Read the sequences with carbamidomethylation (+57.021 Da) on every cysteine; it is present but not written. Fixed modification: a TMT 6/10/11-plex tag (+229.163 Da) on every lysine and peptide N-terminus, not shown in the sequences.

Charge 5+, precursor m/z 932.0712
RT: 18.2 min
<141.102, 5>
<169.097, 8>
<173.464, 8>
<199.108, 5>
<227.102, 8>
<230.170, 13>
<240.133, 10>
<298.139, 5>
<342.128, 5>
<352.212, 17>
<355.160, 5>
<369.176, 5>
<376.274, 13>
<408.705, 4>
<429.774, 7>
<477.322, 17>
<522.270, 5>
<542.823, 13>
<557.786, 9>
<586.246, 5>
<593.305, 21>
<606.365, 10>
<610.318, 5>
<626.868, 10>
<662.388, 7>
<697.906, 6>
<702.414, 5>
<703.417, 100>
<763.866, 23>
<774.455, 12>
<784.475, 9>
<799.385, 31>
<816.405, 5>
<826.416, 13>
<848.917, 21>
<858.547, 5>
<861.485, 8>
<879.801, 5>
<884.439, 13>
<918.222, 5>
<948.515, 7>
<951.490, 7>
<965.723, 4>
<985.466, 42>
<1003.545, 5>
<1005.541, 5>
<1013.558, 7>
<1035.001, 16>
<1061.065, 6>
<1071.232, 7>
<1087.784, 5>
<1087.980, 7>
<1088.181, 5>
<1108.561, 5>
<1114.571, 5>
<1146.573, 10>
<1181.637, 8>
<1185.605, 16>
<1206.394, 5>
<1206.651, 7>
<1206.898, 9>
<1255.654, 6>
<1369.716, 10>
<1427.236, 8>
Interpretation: RGEEDVQAAPEDAVASDVPLKSEPDTSANPSSSSAPETK, probability 99%
Modified residues: only the fixed ones; Formula: C187[13C]12H322N49[15N]3O75; Explained intensity: 72%; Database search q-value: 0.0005; Organism: Chaetomium thermophilum; Observed mass: 4655.320 Da; Residues the ladder does not order: R1-D5, V6-Q7, P10-D12, S16-D17, P19-E23, P24-A28, P30-S32
What each peak is: 141.102 (internal AP-CO), 169.097 (internal AP), 199.108 (internal PE-CO), 227.102 (internal PE), 230.170 (cleaved tag), 240.133 (internal AAP), 298.139 (internal APE), 342.128 (internal PED), 352.212 (y4(2+)), 369.176 (internal AAPE), 376.274 (y1), 408.705 (b5(2+)), 477.322 (y2), 522.270 (b7(2+)), 557.786 (b8(2+)), 586.246 (internal PDTSAN), 593.305 (b9(2+)), 606.365 (y3), 610.318 (y10(2+)), 703.417 (y4), 763.866 (b12(2+)), 774.455 (y5), 784.475 (internal PLKSE), 799.385 (b13(2+)), 816.405 (b5), 848.917 (b14(2+)), 861.485 (y6), 884.439 (b15(2+)), 948.515 (y7), 951.490 (b23(3+)), 985.466 (b17(2+)), 1035.001 (b18(2+)), 1108.561 (b28(3+)), 1114.571 (b8), 1146.573 (b29(3+)), 1185.605 (b9)

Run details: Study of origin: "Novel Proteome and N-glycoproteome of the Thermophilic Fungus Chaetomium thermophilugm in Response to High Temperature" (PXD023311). Taxonomy: Thermochaetoides thermophila. enzyme=trypsin. Mass spectrometer Q Exactive Plus, fragmentation HCD.